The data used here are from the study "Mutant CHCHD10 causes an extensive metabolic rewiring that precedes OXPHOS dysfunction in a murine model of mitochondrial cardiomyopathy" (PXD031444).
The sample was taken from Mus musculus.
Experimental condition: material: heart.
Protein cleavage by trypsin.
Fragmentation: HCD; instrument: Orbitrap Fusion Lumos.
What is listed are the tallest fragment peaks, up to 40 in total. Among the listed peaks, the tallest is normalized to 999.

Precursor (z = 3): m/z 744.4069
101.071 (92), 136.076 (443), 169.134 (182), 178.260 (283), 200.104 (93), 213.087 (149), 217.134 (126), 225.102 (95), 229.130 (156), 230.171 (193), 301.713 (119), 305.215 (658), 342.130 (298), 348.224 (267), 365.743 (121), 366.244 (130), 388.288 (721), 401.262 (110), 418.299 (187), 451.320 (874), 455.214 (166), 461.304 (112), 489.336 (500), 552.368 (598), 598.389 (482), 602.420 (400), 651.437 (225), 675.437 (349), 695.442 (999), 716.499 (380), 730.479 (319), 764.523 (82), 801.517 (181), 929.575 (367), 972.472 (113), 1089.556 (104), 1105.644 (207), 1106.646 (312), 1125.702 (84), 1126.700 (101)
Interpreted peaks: Imm-Y at 136.08 | whole tag at 305.22 | y3^2 at 348.22 | y1 at 451.32 | y2 at 598.39 | y3 at 695.44 | b11-H2O at 972.47 | b12 at 1089.56
Sequence: YGVGPGITSASVVANYPFK[+304.2071] - 60%; something else - 40%